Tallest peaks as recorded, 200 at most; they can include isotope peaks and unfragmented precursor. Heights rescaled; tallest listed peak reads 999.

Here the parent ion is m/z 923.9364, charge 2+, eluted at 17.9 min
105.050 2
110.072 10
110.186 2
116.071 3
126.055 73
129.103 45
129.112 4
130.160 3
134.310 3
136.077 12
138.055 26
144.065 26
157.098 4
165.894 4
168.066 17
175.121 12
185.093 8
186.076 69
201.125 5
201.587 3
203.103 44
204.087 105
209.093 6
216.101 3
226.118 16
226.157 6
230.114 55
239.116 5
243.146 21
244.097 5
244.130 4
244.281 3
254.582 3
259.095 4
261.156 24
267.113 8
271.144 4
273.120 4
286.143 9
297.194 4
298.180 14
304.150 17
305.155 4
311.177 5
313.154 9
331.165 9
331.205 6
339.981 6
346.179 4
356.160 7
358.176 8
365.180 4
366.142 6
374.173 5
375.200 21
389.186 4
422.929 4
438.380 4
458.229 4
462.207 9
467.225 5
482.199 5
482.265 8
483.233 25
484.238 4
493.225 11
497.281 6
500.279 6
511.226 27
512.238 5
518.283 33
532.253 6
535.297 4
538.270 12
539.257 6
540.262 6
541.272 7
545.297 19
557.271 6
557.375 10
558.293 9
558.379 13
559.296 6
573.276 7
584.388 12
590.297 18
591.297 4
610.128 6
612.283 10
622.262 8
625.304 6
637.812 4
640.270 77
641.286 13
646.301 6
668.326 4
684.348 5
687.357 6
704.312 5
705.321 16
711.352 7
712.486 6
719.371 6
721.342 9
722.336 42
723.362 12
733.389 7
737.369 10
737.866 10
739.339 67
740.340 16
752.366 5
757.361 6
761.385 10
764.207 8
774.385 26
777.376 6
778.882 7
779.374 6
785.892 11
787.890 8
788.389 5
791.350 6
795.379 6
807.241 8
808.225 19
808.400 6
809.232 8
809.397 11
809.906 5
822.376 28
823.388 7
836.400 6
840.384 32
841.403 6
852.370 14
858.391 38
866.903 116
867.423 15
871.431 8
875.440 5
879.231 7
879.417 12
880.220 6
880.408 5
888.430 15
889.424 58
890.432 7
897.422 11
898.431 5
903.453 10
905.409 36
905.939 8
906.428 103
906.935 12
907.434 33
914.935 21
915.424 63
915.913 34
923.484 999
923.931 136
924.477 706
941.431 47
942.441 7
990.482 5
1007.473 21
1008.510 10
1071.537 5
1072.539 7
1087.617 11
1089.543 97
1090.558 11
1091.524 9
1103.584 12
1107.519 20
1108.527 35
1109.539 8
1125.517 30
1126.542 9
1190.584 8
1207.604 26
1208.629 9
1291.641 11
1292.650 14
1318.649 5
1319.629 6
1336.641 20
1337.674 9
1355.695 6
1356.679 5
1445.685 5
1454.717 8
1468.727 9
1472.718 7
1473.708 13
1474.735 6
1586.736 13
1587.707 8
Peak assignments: {"923.931": "precursor++", "906.428": "y8", "640.270": "b6", "739.339": "b7", "915.424": "precursor-NH3++", "889.424": "y8-NH3", "941.431": "b9", "722.336": "y6", "1108.527": "y10", "907.434": "y8 isotope", "840.384": "b8", "1125.517": "b11", "822.376": "b8-H2O", "511.226": "b5", "1207.604": "y11", "483.233": "a5", "261.156": "y2", "375.200": "y3", "914.935": "precursor-H2O++", "243.146": "y2-H2O", "1007.473": "y9", "1107.519": "b11-H2O", "1336.641": "y12", "590.297": "int(PSYNK)", "705.321": "y6-NH3", "740.340": "b7 isotope", "888.430": "y16++", "1586.736": "b15", "1473.708": "y13", "538.270": "y4", "879.417": "y16-H2O++", "136.077": "imm Y", "493.225": "b5-H2O", "110.072": "imm H", "286.143": "int(TPS)", "462.207": "b9-H2O++", "721.342": "b7-H2O", "622.262": "b6-H2O", "1109.539": "y10 isotope", "358.176": "y3-NH3", "787.890": "y14++", "1190.584": "y11-NH3", "942.441": "b9 isotope", "890.432": "y8-NH3 isotope", "778.882": "y14-H2O++", "356.160": "b4-H2O", "1319.629": "y12-NH3", "646.301": "b13-H2O++", "779.374": "y14-NH3++", "625.304": "y5", "836.400": "y15-NH3++", "374.173": "b4", "788.389": "y14++ isotope", "467.225": "int(THEV)", "1318.649": "y12-H2O", "482.199": "int(NTHE)", "484.238": "a5 isotope", "591.297": "int(PSYNK) isotope", "244.130": "y2-NH3", "273.120": "b3"}
Match: ASNTHEVTTPSPSYNKN, 99%
Modified residues: none; Molecular formula: C77H119N23O30; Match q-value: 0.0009; Protein match: Protein lingerer-like (LOC103519259, A0A1S3DJZ2); Location: 295-311; Species: Diaphorina citri; Precursor neutral mass: 1845.858 Da

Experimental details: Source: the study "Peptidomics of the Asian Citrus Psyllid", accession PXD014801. Organism of origin: Diaphorina citri. Protease treatment was omitted before the peptides were measured. Instrument used: Orbitrap Fusion Lumos.